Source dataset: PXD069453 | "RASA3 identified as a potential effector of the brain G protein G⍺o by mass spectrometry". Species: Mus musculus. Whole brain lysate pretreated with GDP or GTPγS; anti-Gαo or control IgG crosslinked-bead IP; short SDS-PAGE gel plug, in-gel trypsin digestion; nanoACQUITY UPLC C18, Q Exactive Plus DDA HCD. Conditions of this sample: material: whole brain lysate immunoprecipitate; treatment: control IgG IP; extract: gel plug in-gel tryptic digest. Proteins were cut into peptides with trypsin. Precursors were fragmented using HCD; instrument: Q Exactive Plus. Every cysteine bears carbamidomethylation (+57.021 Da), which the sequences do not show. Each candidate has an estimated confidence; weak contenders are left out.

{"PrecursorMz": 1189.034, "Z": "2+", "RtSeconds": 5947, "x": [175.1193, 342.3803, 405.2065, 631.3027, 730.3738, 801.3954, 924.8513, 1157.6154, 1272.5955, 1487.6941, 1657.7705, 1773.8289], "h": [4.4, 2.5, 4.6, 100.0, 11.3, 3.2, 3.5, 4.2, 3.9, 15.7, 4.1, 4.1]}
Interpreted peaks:
175.12,y1
405.21,y3
631.30,y5
730.37,y6
801.40,y7
1272.60,y11
1487.69,y13
1657.77,y15
Peptide call: QTSCQDGLSQDLNEAVPETER
Probability: 90%
Modifications: only the fixed ones | Elemental formula: C94H153N29O41S | Theoretical neutral mass: 2376.0499 Da | Bond coverage: 8 of 20 | Species: Mus musculus | Measured neutral mass: 2376.053 Da